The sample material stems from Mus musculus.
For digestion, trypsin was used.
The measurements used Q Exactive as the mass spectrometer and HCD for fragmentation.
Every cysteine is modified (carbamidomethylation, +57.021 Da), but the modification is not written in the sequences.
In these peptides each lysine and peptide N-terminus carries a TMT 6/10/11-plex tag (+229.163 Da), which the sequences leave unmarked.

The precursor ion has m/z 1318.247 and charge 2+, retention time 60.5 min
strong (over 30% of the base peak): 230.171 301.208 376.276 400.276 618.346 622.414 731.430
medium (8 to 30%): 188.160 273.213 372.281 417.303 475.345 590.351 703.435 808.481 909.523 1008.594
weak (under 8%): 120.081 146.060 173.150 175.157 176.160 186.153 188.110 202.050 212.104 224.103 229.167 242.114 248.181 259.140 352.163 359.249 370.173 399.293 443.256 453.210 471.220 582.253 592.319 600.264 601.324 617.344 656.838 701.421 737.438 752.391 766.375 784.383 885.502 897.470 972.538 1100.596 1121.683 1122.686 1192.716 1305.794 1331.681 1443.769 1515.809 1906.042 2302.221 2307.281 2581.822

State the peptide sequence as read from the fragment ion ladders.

From precursor m/z 1318.247 and charge 2+, the neutral mass comes to 2634.479 Da.

The y series goes from the C-terminus, and its starting value is water plus a proton (19.018):
y1 376.276: +357.258 = K(+229.16)
y2 475.345: +99.069 = V
y3 622.414: +147.069 = F
y4 737.438: +115.024 = D
y5 808.481: +71.043 = A
y6 909.523: +101.042 = T
y7 1008.594: +99.071 = V
y8 1121.683: +113.089 = L/I
y9 1192.716: +71.033 = A
y10 1305.794: +113.078 = L/I
The gap from the last y ion to the whole peptide (MH+) is 1329.69, which corresponds to a gap, not read here

Stepping through the b ions from the N-terminus, beginning from a proton (1.007):
b1 301.208: +300.201 = A with the terminal +229.16
b2 400.276: +99.068 = V
b(n) 618.346: +218.070 = possibly A + M(+15.99), or M + S (order not shown)
b(n) 731.430: +113.084 = L/I
b(n) 885.502: +154.072 = possibly G + P (order not shown)
b(n) 972.538: +87.036 = S
b(n) 1100.596: +128.058 = Q
b(n) 1443.769: +343.173 = a gap, not read here

Given the precursor mass, the b ion at 1100.596 and the y ion at 1305.794 break bonds that are 230.10 apart: possibly E + T, or M + V (order not shown)

Reading, N- to C-terminus: AV(218.070 Da)L(154.072 Da)SQ(230.10 Da)LALVTADFVK (unresolved stretches are given as masses). L stands for leucine or isoleucine, which have the same mass.

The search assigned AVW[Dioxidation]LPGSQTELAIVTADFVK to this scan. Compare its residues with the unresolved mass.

W[Dioxidation] accounts for the 218.070 gap (calc. 218.069).
PG accounts for the 154.072 gap (calc. 154.074).
TE accounts for the 230.10 gap (calc. 230.090).
The whole peptide comes to 2634.467 Da, against 2634.479 measured.

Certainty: 90%
Explained peaks: 120.081 is imm. F, 224.103 is int PGS-H2O, 230.171 is tag ion, 242.114 is int PGS, 273.213 is a1+, 301.208 is b1+, 359.249 is y1-NH3+, 370.173 is int PGSQ, 372.281 is a2+, 376.276 is y1+, 400.276 is b2+, 471.220 is int PGSQT, 475.345 is y2+, 590.351 is a3+, 600.264 is int PGSQTE, 618.346 is b3+, 622.414 is y3+, 703.435 is a4+, 731.430 is b4+, 737.438 is y4+, 808.481 is y5+, 885.502 is b6+, 909.523 is y6+, 972.538 is b7+, 1008.594 is y7+, 1100.596 is b8+, 1121.683 is y8+, 1192.716 is y9+, 1305.794 is y10+, 1443.769 is b11+